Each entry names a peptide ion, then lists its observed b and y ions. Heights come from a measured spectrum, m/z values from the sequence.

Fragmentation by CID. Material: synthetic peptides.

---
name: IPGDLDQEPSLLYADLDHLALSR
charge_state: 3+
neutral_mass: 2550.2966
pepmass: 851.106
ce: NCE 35
peak_mz: [262.151, 268.166, 280.182, 348.711, 375.235, 383.193, 406.225, 446.272, 462.767, 496.277, 520.280, 555.799, 559.356, 611.304, 637.330, 693.872, 696.415, 739.362, 750.414, 793.930, 811.442, 842.457, 868.405, 906.978, 924.526, 971.007, 996.981, 1028.521, 1039.553, 1052.490, 1053.523, 1085.063, 1089.042, 1110.590, 1142.576, 1145.584, 1165.573, 1171.087, 1189.100, 1219.614, 1273.654, 1278.658, 1386.738, 1441.721, 1499.822, 1586.854, 1627.785, 1683.906, 1740.869, 1812.949, 1855.896]
intensity: [3.2, 0.5, 2.6, 15.1, 11.8, 20.4, 2.0, 25.6, 16.0, 3.6, 9.3, 10.2, 27.4, 21.3, 45.9, 19.2, 55.0, 11.5, 6.6, 5.3, 62.0, 100.0, 31.3, 43.9, 23.3, 51.0, 36.4, 63.6, 69.3, 15.7, 28.6, 37.5, 26.8, 66.7, 22.3, 17.3, 55.0, 88.0, 3.6, 22.9, 49.9, 38.5, 11.1, 6.5, 0.9, 0.2, 6.1, 3.1, 1.6, 0.4, 4.8]
ann: ["y2", "b3", "y5++", "y6++", "y3", "b4", "y7++", "y4", "y8++", "b5", "y9++", "y10++", "y5", "b6", "y11++", "y12++", "y6", "b7", "y13++", "y14++", "y7", "y15++", "b8", "y16++", "y8", "y17++", "b18++", "y18++", "y9", "b10", "b19++", "y19++", "b20++", "y10", "y20++", "b21++", "b11", "y21++", "b22++", "y22++", "y11", "b12", "y12", "b13", "y13", "y14", "b15", "y15", "b16", "y16", "b17"]

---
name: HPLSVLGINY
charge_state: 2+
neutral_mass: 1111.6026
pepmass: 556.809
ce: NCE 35
peak_mz: [182.081, 235.119, 296.124, 324.197, 348.203, 352.708, 409.208, 409.250, 435.235, 466.230, 466.272, 534.303, 579.314, 647.388, 678.382, 704.409, 765.414, 817.493, 878.498, 931.536, 975.551]
intensity: [9.6, 1.9, 60.2, 0.1, 1.3, 1.8, 29.2, 29.2, 1.9, 32.2, 32.2, 27.2, 9.8, 21.8, 1.1, 18.3, 1.3, 100.0, 0.9, 28.7, 0.1]
ann: ["y1", "b2", "y2", "b6++", "b3", "b7++", "y3", "b8++", "b4", "y4", "b9++", "b5", "y5", "b6", "y6", "b7", "y7", "b8", "y8", "b9", "y9"]

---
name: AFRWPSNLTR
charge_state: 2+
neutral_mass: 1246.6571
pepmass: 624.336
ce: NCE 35
peak_mz: [175.119, 219.113, 276.167, 344.193, 373.193, 375.214, 389.251, 430.214, 437.233, 486.756, 503.294, 515.283, 537.280, 561.293, 588.817, 590.326, 658.346, 687.378, 745.378, 859.421, 873.458, 972.505, 1029.559, 1073.553, 1176.627]
intensity: [2.3, 6.2, 3.0, 1.7, 2.7, 42.2, 4.6, 2.4, 4.7, 8.7, 6.5, 13.9, 9.5, 18.6, 9.4, 13.3, 4.0, 100.0, 6.2, 15.6, 82.3, 16.6, 10.4, 31.6, 0.2]
ann: ["y1", "b2", "y2", "y6++", "b6++", "b3", "y3", "b7++", "y7++", "b8++", "y4", "y8++", "b9++", "b4", "y9++", "y5", "b5", "y6", "b6", "b7", "y7", "b8", "y8", "b9", "y9"]